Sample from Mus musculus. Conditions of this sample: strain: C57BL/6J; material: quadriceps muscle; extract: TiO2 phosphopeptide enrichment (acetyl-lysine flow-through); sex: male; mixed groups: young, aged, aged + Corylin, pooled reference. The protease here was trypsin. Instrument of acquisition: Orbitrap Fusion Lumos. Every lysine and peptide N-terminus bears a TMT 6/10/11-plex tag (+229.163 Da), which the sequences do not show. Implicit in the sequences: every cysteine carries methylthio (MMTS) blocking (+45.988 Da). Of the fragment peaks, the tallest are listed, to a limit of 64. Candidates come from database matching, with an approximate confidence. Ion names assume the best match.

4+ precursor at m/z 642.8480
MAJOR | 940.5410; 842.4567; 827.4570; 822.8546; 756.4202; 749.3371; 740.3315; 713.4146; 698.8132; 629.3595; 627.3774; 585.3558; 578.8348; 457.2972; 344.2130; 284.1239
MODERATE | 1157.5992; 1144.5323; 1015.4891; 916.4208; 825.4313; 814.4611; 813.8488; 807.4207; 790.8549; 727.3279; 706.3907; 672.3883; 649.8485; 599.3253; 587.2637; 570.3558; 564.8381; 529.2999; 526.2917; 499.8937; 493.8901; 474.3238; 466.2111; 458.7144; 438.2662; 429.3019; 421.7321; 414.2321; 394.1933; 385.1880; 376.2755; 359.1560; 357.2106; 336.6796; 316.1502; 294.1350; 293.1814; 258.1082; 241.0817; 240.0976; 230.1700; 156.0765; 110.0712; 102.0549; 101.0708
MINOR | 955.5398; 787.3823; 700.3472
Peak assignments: {"156.0765": "y1", "570.3558": "y3", "627.3774": "y4", "756.4202": "y5", "827.4570": "y6", "414.2321": "y6²⁺", "940.5410": "y7", "599.3253": "y9²⁺", "649.8485": "y10²⁺", "706.3907": "y11²⁺", "807.4207": "y13²⁺", "344.2130": "b1", "457.2972": "b2", "585.3558": "b3", "713.4146": "b4", "842.4567": "b5", "955.5398": "b6", "1157.5992": "b8", "526.2917": "y8-NH3²⁺", "825.4313": "b5-NH3", "429.3019": "a2", "814.4611": "a5", "240.0976": "internal QE-H2O", "258.1082": "internal QE", "316.1502": "internal ISD", "359.1560": "internal TEQ", "101.0708": "immonium Q", "102.0549": "immonium E", "110.0712": "immonium H", "230.1700": "tag ion"}
Plausible peptides:
  NLQQEISDLTEQIAEGGKH [very high, 99%]
PTMs: only the fixed ones | Chemical formula: C104[13C]8H184N28[15N]2O38 | Explained intensity: 54% | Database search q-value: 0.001